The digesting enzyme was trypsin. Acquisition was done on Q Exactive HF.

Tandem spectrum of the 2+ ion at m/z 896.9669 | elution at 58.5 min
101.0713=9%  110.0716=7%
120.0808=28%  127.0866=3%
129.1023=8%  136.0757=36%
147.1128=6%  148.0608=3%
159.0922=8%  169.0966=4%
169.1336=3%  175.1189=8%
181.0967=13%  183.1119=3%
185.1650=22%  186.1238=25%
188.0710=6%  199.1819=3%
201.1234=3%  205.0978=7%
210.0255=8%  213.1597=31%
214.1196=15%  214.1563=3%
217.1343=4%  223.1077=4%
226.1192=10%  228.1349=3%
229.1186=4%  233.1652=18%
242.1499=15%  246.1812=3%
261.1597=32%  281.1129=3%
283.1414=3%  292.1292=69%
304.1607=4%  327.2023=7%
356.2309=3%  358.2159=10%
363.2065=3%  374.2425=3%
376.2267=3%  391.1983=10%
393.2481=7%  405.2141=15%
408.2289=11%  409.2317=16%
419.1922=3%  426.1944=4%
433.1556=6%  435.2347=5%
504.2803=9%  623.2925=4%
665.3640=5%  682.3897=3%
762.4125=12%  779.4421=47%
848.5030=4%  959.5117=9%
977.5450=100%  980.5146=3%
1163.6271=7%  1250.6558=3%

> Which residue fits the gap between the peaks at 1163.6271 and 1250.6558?
The observed gap, 87.0287, agrees with the residue mass of serine (S), 87.0320.

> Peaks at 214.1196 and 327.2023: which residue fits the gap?
A residue mass of 113.0841, that of leucine or isoleucine (L/I), matches the observed gap of 113.0827.

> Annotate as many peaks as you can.
148.06: y1, 159.09: imm W, 186.12: a2, 214.12: b2, 304.16: y2, 327.20: b3, 363.21: int(PPPA), 665.36: y6-NH3, 682.39: y6, 762.41: y7-NH3, 779.44: y7, 977.55: y9, 1163.63: y10, 1250.66: y11

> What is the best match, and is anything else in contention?
NVLDTSWPTPPPALRE
Confidence in the match: confident, 99%

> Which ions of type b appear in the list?
b2 and b3.